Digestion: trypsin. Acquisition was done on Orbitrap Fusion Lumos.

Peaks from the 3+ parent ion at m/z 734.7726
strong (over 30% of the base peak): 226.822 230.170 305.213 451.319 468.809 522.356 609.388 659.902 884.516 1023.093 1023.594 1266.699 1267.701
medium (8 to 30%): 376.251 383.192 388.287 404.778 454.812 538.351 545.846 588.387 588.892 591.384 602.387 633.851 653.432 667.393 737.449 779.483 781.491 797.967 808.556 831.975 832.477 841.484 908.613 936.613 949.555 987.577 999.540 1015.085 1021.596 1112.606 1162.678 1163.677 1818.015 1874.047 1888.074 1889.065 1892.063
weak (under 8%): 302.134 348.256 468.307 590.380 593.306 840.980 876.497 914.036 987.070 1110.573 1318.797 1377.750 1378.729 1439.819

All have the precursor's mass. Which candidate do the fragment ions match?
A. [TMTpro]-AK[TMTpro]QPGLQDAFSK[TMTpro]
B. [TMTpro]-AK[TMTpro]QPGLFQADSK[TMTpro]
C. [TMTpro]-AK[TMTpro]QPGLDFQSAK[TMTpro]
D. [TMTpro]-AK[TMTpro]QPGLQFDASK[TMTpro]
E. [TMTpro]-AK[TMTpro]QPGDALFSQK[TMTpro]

[TMTpro]-AK[TMTpro]QPGLDFQSAK[TMTpro], labeled C.

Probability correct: 99%
Fragment ions: {"whole tag": 305.213, "a1": 348.256, "b1": 376.251, "int(PGLD)": 383.192, "b2²⁺": 404.778, "y1": 451.319, "b3²⁺": 468.809, "y2": 522.356, "b5²⁺": 545.846, "b6²⁺": 602.387, "y3": 609.388, "y9²⁺": 633.851, "b7²⁺": 659.902, "y4": 737.449, "b2": 808.556, "b10-H2O²⁺": 831.975, "b10-H2O²⁺+i": 832.477, "b10²⁺": 840.980, "b11²⁺": 876.497, "y5": 884.516, "a3": 908.613, "y11²⁺": 914.036, "b3": 936.613, "y6": 999.540, "y9": 1266.699, "y9+i": 1267.701, "b7": 1318.797}